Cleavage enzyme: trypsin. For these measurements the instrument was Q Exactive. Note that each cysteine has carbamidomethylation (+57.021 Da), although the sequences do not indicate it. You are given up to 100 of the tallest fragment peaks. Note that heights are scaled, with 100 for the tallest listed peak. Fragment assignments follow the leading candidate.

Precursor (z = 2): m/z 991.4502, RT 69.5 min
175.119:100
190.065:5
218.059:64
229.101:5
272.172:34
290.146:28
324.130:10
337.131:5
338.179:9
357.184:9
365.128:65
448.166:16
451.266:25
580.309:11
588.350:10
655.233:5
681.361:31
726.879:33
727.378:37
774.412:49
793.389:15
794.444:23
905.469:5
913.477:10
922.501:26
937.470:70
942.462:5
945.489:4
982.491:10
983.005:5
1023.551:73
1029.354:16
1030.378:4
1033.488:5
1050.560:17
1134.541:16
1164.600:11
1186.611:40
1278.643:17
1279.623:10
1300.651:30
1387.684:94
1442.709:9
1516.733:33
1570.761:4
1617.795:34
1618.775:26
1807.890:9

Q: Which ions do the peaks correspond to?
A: [(175.119, "y(1)"), (1387.684, "y(11)"), (1023.551, "y(8)"), (365.128, "b(3)"), (218.059, "b(2)"), (1186.611, "y(9)"), (1617.795, "y(13)"), (1516.733, "y(12)"), (681.361, "y(5)"), (1300.651, "y(10)"), (922.501, "y(7)"), (451.266, "y(3)"), (794.444, "y(6)"), (448.166, "b(4)-H2O"), (580.309, "y(4)"), (338.179, "y(2)"), (337.131, "a(3)"), (190.065, "a(2)"), (905.469, "y(7)-NH3")]

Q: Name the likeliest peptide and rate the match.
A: CGFTESNYTQLTELYR
Confidence: 99%

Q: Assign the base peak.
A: Peak at m/z 175.119, assigned y(1): the last residue (R), charge 1+.